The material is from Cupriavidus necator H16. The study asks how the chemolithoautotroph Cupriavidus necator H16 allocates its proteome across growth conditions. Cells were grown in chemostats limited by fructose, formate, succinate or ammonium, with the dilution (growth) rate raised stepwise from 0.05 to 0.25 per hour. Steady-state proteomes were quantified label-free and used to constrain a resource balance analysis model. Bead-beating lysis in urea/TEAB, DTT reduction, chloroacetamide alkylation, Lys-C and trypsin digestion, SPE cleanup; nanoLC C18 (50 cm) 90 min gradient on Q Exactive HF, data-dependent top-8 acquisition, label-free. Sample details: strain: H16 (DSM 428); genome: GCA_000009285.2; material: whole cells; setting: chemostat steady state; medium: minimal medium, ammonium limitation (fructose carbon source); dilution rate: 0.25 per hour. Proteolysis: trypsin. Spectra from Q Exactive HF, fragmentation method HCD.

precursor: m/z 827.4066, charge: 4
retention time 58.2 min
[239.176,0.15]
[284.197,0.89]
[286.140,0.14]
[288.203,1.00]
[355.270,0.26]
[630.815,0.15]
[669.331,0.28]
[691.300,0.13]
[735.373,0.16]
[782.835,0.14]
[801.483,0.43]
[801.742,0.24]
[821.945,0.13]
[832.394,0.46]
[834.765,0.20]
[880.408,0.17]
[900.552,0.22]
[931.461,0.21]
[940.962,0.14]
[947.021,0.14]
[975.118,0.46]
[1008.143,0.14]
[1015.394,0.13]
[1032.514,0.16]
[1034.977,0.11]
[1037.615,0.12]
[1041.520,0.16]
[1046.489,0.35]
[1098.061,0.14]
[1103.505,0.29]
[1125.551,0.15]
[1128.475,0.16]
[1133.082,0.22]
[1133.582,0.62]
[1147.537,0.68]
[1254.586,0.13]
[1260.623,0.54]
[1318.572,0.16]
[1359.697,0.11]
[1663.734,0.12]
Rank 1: LGVVNGLM[Oxidation]TTVHSYTN[Deamidated]DQVLTDVYHEDLR
Probability: 75%
Not ruled out: LGVVNGLM[Oxidation]TTVHSYTNDQ[Deamidated]VLTDVYHEDLR [5%]
The site of the modification is ambiguous.
Precursor neutral mass: 3305.597 Da
Fragment matches under the best match:
ion	m/z
y2	288.203
y10^2+	630.815
y5	669.331
y12-H2O^2+	735.373
y6	832.394
y7	931.461
y17^2+	1034.977
y8	1046.489
y18^2+	1103.505
y9	1147.537
y10	1260.623
y11	1359.697